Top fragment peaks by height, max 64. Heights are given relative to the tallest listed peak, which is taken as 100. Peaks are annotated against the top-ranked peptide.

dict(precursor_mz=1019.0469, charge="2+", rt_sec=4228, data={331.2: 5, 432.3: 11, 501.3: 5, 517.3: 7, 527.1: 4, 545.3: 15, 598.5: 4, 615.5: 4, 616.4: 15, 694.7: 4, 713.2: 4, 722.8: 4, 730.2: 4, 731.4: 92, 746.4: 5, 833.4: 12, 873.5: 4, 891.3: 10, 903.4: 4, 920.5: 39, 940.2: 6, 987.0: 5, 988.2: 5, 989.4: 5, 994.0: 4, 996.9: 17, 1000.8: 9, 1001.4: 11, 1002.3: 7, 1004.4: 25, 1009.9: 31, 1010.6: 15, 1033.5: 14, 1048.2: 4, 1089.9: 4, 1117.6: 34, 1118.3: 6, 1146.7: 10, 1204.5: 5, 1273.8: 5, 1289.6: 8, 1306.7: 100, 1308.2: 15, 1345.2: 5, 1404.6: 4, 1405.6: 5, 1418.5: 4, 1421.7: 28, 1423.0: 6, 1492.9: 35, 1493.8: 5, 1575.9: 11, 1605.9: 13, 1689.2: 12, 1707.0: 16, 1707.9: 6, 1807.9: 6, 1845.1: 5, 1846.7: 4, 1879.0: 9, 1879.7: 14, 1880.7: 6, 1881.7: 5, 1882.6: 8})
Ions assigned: 746.4 -> y7 | 833.4 -> y8 +S | 920.5 -> y9 +S | 1033.5 -> y10 +I | 1146.7 -> y11 +L | 1306.7 -> y12 +C(+57.02) | 1421.7 -> y13 +D | 1492.9 -> y14 +A | 1605.9 -> y15 +L | 1707.0 -> y16 +T | 432.3 -> b2 +(+229.16)-TT | 545.3 -> b3 +L | 616.4 -> b4 +A | 731.4 -> b5 +D | 891.3 -> b6 +C(+57.02) | 1004.4 -> b7 +L | 1117.6 -> b8 +I | 1204.5 -> b9 +S | 1405.6 -> b11 +SN | 1575.9 -> b13 +GI | 615.5 -> y6-NH3 | 903.4 -> y9-NH3 | 1289.6 -> y12-NH3 | 1404.6 -> y13-NH3 | 598.5 -> b4-H2O | 873.5 -> b6-H2O | 1273.8 -> b10-H2O | 1845.1 -> b16-H2O | 1009.9 -> prec-H2O^2+ | 1493.8 -> y14 isotope | 1707.9 -> y16 isotope
Sequences that fit:
1. (+229.16)-TTLADC(+57.02)LISSNGIISSR, 0.99
Calculated monoisotopic mass: 2036.0775 Da
Intensity explained: 72%
Bonds covered: 12 of 16
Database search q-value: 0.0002
Organism: Mus musculus
Observed mass: 2036.079 Da
Residues the ladder does not order: G12-I13, I14-R17

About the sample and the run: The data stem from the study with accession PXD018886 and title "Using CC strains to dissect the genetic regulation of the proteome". This one is from Mus musculus. Recorded for this sample: material: liver; strain: Collaborative Cross inbred strains (mixed); mixed: 10 Collaborative Cross mice of both sexes plus pooled reference channel. Digestion was done with trypsin. The spectra come from Orbitrap Fusion Lumos, and fragmentation was by CID. Fragments were measured at unit resolution, so match them within 0.5 m/z.